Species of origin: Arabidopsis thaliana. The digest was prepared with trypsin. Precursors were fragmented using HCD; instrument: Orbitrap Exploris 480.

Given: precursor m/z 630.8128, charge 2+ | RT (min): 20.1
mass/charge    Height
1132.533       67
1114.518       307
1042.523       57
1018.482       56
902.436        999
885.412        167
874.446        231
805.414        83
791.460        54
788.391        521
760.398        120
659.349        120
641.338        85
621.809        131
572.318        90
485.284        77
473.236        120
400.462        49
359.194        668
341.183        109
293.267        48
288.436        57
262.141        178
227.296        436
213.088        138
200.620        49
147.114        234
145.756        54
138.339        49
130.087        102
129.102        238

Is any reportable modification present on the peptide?
The answer is no.

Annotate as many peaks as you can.
y1-H2O at 129.102, y1-NH3 at 130.087, y1 at 147.114, int(PD) at 213.088, y2 at 262.141, y3-H2O at 341.183, y3 at 359.194, y4 at 473.236, b5 at 485.284, b6 at 572.318, precursor-H2O²⁺ at 621.809, b7-H2O at 641.338, b7 at 659.349, a8 at 760.398, b8 at 788.391, a9 at 874.446, b9-NH3 at 885.412, b9 at 902.436, b11 at 1114.518

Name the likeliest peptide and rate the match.
RSAVASSENPDK (confidence 0.99)